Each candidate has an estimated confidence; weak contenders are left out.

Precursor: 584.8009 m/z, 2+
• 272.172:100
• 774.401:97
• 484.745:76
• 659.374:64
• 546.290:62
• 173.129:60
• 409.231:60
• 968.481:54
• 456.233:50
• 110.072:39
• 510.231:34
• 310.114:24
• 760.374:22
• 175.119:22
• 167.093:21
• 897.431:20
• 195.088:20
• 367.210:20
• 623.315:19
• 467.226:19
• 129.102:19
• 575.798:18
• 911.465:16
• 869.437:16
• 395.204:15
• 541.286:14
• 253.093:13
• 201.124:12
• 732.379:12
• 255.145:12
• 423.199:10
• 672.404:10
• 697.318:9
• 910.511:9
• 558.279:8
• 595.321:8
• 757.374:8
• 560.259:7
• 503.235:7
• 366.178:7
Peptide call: SLGHDIHHPR
Probability: 99%
Other candidates: none found
Modifications: none
Elemental formula: C50H77N19O14
Monoisotopic mass: 1167.5897 Da
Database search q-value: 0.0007
Neutral mass: 1167.587 Da
Cleavage: one end was not made by the enzyme
Residues the ladder does not order: none
Fragment ions: 175.119 y(1) +R; 272.172 y(2) +P; 409.231 y(3) +H; 546.290 y(4) +H; 659.374 y(5) +I; 774.401 y(6) +D; 911.465 y(7) +H; 456.233 y(7)++; 968.481 y(8) +G; 484.745 y(8)++; 541.286 y(9)++ +L; 201.124 b(2) +SL; 395.204 b(4) +GH; 510.231 b(5) +D; 623.315 b(6) +I; 760.374 b(7) +H; 897.431 b(8) +H; 255.145 y(2)-NH3; 757.374 y(6)-NH3; 173.129 a(2); 367.210 a(4); 595.321 a(6); 732.379 a(7); 869.437 a(8); 575.798 prec-H2O++; 167.093 int. GH-CO; 195.088 int. GH; 253.093 int. HD; 310.114 int. GHD; 366.178 int. HDI; 423.199 int. LGHD; 503.235 int. HDIH; 110.072 immonium H

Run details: The proteins underwent trypsin digestion. Instrument = Q Exactive; fragmentation = HCD.